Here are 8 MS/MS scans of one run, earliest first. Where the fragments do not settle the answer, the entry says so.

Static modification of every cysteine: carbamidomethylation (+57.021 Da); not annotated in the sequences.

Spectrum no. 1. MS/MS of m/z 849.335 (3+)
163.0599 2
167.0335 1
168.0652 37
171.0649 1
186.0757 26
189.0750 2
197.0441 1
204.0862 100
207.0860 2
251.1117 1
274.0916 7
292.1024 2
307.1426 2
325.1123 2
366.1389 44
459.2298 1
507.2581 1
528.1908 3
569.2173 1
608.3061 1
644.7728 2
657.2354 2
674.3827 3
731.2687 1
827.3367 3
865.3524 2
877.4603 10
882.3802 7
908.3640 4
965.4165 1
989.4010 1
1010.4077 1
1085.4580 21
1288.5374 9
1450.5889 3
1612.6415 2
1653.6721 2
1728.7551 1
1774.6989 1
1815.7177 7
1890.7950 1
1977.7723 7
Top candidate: CNTSLCK with an N-glycan of about 1664 Da, composition not settled (0.90)
Peak annotations:
168.07 → oxonium HexNAc-2H2O
186.08 → oxonium HexNAc-H2O
204.09 → oxonium HexNAc
307.14 → y2
366.14 → oxonium HexHexNAc
507.26 → y4
528.19 → oxonium Hex2HexNAc
608.31 → y5
644.77 → Y2^2
882.38 → Y0
1085.46 → Y1
1288.54 → Y2
1450.59 → Y3
1612.64 → Y4
1774.70 → Y5

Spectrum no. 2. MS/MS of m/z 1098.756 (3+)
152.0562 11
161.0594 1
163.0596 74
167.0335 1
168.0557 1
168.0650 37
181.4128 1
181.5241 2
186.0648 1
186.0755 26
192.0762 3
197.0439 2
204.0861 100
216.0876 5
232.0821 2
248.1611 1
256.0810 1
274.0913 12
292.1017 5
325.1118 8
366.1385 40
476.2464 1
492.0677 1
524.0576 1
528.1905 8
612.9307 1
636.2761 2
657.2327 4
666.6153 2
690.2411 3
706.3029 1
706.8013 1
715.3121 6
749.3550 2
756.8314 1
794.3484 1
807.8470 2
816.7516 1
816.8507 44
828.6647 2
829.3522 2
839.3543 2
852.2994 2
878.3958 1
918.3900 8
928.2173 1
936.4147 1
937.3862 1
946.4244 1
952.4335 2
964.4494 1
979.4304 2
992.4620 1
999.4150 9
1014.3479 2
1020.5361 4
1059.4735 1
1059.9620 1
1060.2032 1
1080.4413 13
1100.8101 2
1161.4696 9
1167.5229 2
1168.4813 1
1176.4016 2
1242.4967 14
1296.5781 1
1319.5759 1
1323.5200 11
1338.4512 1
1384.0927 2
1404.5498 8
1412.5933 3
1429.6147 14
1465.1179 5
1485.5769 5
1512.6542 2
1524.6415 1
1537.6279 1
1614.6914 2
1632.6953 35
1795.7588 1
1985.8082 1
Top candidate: FGTCSQLCNNTK plus an N-glycan near 1865 Da; its composition is open (0.90)
Peak annotations:
168.07 → oxonium HexNAc-2H2O
186.08 → oxonium HexNAc-H2O
204.09 → oxonium HexNAc
248.16 → y2
366.14 → oxonium HexHexNAc
476.25 → y4
528.19 → oxonium Hex2HexNAc
636.28 → y5
666.62 → Y3^3
715.31 → Y0^2
749.36 → y6
794.35 → b7
816.85 → Y1^2
918.39 → Y2^2
964.45 → y8
999.42 → Y3^2
1080.44 → Y4^2
1161.47 → Y5^2
1429.61 → Y0
1632.70 → Y1

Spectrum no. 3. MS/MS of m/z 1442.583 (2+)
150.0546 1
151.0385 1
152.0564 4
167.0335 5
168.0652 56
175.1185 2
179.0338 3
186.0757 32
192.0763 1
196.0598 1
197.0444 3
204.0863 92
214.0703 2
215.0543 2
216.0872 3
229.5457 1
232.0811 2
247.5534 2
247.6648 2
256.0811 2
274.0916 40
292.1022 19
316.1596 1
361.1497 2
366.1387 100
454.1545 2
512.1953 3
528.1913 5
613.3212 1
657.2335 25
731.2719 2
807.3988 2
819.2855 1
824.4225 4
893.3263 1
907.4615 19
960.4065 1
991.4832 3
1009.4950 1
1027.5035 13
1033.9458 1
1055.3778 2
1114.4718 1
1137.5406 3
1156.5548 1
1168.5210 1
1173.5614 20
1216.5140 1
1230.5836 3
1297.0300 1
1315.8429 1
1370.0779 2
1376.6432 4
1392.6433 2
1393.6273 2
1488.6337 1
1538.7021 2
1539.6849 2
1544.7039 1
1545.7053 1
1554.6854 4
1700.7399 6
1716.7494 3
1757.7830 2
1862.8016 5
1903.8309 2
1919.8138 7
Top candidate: no confident match

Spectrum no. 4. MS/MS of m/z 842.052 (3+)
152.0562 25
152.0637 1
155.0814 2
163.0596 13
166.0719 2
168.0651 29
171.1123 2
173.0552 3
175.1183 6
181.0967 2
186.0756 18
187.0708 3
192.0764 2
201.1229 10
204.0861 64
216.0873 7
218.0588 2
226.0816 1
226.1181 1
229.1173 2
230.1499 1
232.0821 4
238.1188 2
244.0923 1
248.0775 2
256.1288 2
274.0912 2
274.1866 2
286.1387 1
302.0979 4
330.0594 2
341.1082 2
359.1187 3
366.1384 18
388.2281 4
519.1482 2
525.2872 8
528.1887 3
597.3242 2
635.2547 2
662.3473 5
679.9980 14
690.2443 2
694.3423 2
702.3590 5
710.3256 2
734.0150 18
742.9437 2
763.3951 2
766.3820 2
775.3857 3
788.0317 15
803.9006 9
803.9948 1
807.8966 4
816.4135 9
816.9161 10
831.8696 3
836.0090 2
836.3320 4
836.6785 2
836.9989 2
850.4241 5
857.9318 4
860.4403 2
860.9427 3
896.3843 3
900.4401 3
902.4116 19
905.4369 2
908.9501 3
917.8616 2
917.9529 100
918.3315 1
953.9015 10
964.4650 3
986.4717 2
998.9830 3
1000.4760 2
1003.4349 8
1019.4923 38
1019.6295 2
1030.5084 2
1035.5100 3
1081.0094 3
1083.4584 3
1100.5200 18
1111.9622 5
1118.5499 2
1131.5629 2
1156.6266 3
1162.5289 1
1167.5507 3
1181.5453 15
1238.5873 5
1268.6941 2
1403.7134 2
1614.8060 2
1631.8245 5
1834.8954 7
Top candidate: DLGPTLAN[Glycan:HexNAc2Hex3]STHHNVR (0.90)
Share of listed intensity explained: 67% | Residues the ladder does not order: D1-L2, P4-L6
Peak annotations:
155.08 → int(GP)
168.07 → oxonium HexNAc-2H2O
171.11 → int(LG)
175.12 → y1
186.08 → oxonium HexNAc-H2O
201.12 → a2
204.09 → oxonium HexNAc
229.12 → b2
238.12 → int(GPT-H2O)
256.13 → int(GPT)
274.19 → y2
286.14 → b3
366.14 → oxonium HexHexNAc
388.23 → y3
525.29 → y4
528.19 → oxonium Hex2HexNAc
597.32 → b6
662.35 → y5
680.00 → Y2^3
702.36 → y13^2
734.02 → Y3^3
763.40 → y6
788.03 → Y4^3
816.41 → Y0^2
816.92 → Y0^2 M+1
850.42 → y7
917.95 → Y1^2
964.47 → y8
1019.49 → Y2^2
1035.51 → y9
1100.52 → Y3^2
1131.56 → y10-NH3
1181.55 → Y4^2
1403.71 → y13
1631.82 → Y0
1834.90 → Y1

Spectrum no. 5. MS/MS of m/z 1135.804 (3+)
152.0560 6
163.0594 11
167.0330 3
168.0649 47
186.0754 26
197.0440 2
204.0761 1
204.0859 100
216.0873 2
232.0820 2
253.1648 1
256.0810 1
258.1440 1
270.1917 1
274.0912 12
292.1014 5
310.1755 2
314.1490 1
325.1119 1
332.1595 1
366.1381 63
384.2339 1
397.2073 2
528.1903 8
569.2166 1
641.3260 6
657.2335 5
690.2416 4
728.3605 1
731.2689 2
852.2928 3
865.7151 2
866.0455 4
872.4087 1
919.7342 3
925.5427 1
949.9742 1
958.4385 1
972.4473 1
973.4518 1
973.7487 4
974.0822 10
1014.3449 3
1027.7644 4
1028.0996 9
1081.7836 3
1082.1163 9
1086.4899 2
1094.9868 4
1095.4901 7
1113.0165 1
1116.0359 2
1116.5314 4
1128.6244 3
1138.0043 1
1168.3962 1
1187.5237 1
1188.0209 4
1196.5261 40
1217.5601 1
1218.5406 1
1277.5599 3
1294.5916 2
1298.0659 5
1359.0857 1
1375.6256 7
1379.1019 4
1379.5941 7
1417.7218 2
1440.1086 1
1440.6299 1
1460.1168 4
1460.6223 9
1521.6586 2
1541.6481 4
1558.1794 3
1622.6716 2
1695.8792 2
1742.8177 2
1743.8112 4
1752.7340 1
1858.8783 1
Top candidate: LRNPCTSEQNCTSPFSYK with an N-glycan of about 1216 Da, composition not settled (0.90)
Peak annotations:
168.06 → oxonium HexNAc-2H2O
186.08 → oxonium HexNAc-H2O
204.09 → oxonium HexNAc
253.16 → b2-NH3
270.19 → b2
310.18 → y2
314.15 → int(SPF-H2O)
332.16 → int(SPF)
366.14 → oxonium HexHexNAc
384.23 → b3
397.21 → y3
528.19 → oxonium Hex2HexNAc
728.36 → y6
865.72 → Y2^3
866.05 → Y2^3 M+1
919.73 → Y3^3
958.44 → b8
973.75 → Y4^3
974.08 → Y4^3 M+1
1027.76 → Y5^3
1028.10 → Y5^3 M+1
1086.49 → b9
1094.99 → Y0^2
1095.49 → Y0^2 M+1
1196.53 → Y1^2
1298.07 → Y2^2
1379.10 → Y3^2
1379.59 → Y3^2 M+1
1460.12 → Y4^2
1460.62 → Y4^2 M+1

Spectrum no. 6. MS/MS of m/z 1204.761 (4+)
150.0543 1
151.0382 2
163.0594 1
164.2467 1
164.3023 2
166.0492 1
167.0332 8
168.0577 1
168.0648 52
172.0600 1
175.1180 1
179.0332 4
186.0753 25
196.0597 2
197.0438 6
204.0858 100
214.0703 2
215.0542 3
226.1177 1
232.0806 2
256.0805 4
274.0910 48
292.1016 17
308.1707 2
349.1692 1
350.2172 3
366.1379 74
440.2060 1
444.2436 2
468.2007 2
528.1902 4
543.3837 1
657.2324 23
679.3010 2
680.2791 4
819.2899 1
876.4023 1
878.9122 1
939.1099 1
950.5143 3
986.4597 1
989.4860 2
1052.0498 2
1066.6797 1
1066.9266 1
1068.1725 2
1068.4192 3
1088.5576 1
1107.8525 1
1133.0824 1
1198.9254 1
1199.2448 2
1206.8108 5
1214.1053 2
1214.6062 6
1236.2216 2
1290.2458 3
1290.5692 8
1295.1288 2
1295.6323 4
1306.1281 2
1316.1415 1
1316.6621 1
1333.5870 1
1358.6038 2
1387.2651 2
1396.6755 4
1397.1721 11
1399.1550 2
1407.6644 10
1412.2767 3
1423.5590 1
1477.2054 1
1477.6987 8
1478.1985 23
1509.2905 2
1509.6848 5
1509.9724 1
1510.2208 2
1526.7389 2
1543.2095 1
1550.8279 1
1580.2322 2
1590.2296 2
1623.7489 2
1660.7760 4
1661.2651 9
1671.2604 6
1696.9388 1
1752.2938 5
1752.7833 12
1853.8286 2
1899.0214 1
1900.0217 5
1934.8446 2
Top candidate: LGHCPDPVLVNGEFSSSGPVN[Glycan:HexNAc4Hex5NeuAc2]VSDK (0.90)
Share of listed intensity explained: 66% | Residues the ladder does not order: L1-H3, P5-D6, P7-V8, N11-G18, P19-V22, S23-K25
Peak annotations:
168.06 → oxonium HexNAc-2H2O
186.08 → oxonium HexNAc-H2O
204.09 → oxonium HexNAc
274.09 → oxonium NeuAc-H2O
292.10 → oxonium NeuAc
308.17 → b3
349.17 → y3
366.14 → oxonium HexHexNAc
440.21 → a4
468.20 → b4
528.19 → oxonium Hex2HexNAc
657.23 → oxonium HexHexNAcNeuAc
680.28 → b6
876.40 → b8
989.49 → b9
1088.56 → b10
1306.13 → Y0^2
1407.66 → Y1^2
1590.23 → Y3^2
1671.26 → Y4^2
1752.29 → Y5^2
1752.78 → Y5^2 M+1
1853.83 → b18

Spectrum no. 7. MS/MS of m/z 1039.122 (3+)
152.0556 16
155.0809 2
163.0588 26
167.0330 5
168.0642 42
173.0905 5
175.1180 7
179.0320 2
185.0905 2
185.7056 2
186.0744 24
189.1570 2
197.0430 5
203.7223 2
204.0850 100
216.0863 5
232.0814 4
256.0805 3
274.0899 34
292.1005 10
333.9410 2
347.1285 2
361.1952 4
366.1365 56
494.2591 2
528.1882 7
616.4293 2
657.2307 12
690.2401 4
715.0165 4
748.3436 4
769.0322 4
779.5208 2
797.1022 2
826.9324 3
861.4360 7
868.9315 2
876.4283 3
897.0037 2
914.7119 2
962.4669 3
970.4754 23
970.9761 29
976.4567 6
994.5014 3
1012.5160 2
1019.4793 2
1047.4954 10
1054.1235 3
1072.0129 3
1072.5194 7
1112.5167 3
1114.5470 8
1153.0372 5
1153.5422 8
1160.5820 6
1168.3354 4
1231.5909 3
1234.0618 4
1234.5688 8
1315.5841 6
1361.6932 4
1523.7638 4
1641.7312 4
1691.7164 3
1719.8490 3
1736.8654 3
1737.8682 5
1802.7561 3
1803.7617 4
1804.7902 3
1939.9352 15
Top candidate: VNYSLLADICNLWR with an N-glycan of about 1378 Da, composition not settled (0.90)
Peak annotations:
168.06 → oxonium HexNAc-2H2O
175.12 → y1
186.07 → oxonium HexNAc-H2O
204.09 → oxonium HexNAc
361.20 → y2
366.14 → oxonium HexHexNAc
528.19 → oxonium Hex2HexNAc
715.02 → Y2^3
748.34 → y5
769.03 → Y3^3
861.44 → y6
868.93 → Y0^2
970.48 → Y1^2
970.98 → Y1^2 M+1
976.46 → y7
1047.50 → y8
1072.01 → Y2^2
1072.52 → Y2^2 M+1
1153.04 → Y3^2
1153.54 → Y3^2 M+1
1160.58 → y9
1234.06 → Y4^2
1234.57 → Y4^2 M+1
1523.76 → y12
1736.87 → Y0
1737.87 → Y0 M+1
1939.94 → Y1

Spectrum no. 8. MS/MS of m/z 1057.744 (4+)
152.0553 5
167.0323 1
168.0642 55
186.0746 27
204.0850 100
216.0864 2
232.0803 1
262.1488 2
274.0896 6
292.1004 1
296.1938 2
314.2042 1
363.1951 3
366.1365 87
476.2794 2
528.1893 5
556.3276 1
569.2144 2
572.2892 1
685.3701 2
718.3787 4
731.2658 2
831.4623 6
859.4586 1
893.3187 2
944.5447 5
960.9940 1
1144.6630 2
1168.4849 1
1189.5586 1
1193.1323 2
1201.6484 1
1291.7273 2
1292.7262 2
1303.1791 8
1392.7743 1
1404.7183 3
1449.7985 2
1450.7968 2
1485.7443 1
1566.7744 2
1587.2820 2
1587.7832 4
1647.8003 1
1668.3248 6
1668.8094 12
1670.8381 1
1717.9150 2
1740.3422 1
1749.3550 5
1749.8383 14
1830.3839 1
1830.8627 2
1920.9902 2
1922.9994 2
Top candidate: LSLLEEPGNGTFTVILNQLTSR carrying about 1826 Da of N-glycan of unsettled composition (0.90)
Peak annotations:
168.06 → oxonium HexNAc-2H2O
186.07 → oxonium HexNAc-H2O
204.09 → oxonium HexNAc
262.15 → y2
296.19 → b3-H2O
314.20 → b3
363.20 → y3
366.14 → oxonium HexHexNAc
476.28 → y4
528.19 → oxonium Hex2HexNAc
556.33 → b5
685.37 → b6
718.38 → y6
831.46 → y7
859.46 → y16^2
944.54 → y8
1144.66 → y10
1201.65 → Y0^2
1291.73 → y11
1292.73 → y11 M+1
1303.18 → Y1^2
1392.77 → y12
1404.72 → Y2^2
1449.80 → y13
1450.80 → y13 M+1
1485.74 → Y3^2
1566.77 → Y4^2
1647.80 → Y5^2
1717.92 → y16

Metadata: Enzyme used for proteolysis: trypsin. The fragmentation method was HCD.